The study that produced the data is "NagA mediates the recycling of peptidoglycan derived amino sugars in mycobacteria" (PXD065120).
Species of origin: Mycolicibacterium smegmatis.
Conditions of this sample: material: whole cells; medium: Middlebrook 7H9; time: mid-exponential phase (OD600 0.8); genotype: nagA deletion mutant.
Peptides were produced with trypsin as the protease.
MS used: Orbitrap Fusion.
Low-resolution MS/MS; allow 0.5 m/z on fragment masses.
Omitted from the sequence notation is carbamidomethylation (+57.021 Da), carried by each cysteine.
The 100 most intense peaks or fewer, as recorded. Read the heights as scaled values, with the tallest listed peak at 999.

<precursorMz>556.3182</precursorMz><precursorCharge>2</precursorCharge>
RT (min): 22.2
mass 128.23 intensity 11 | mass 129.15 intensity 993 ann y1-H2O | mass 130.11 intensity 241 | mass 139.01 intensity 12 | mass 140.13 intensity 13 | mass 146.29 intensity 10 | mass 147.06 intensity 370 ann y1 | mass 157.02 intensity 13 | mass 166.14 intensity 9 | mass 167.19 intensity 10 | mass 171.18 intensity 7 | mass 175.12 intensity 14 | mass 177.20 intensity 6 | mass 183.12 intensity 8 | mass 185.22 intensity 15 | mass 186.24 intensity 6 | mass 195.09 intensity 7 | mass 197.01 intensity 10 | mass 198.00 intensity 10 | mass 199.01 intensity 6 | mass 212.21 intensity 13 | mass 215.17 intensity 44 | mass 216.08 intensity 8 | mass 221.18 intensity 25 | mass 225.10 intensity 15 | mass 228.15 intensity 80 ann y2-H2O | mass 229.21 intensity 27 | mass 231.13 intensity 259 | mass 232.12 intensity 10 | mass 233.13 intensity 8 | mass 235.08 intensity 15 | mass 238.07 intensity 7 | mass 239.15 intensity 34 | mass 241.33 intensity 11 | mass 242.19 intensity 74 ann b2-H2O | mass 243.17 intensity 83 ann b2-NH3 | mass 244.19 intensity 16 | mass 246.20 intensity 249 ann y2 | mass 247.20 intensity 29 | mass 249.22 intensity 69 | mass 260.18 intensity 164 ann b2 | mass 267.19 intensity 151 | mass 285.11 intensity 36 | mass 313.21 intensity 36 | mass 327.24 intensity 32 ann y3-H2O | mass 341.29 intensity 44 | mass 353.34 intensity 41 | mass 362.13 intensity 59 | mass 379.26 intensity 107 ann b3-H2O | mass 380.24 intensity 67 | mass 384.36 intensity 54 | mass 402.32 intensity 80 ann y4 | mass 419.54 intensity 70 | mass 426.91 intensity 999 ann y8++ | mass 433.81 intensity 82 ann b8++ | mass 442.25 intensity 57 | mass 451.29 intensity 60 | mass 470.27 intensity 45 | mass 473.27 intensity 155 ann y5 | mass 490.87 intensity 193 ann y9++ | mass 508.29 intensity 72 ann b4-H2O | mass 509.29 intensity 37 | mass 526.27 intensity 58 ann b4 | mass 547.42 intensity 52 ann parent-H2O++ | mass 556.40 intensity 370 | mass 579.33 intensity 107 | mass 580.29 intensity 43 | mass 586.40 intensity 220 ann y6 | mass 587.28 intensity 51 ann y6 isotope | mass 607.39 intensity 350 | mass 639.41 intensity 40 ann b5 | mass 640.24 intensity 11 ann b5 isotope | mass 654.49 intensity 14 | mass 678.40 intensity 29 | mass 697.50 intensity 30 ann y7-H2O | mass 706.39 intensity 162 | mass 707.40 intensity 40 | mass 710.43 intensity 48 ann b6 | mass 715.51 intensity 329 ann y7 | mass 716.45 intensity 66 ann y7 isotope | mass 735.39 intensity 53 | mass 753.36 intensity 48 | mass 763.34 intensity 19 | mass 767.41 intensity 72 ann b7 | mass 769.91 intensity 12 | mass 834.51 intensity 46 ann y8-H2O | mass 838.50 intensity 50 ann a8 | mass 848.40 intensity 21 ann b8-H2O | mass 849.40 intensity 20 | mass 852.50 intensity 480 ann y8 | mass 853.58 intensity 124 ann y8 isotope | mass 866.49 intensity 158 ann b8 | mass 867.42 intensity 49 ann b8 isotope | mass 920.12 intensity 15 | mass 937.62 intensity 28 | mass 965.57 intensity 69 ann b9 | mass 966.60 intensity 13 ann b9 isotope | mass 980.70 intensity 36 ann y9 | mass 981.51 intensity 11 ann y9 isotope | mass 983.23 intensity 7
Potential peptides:
  MKHEIAGVVK [99%]
PTMs: none | Formula: C49H86N14O13S | Calculated mass: 1110.6219 Da | Precursor error: -0.1 ppm | Intensity explained: 65% | Bonds covered: 9 of 9 | Taxon: Mycolicibacterium smegmatis | Measured neutral mass: 1110.622 Da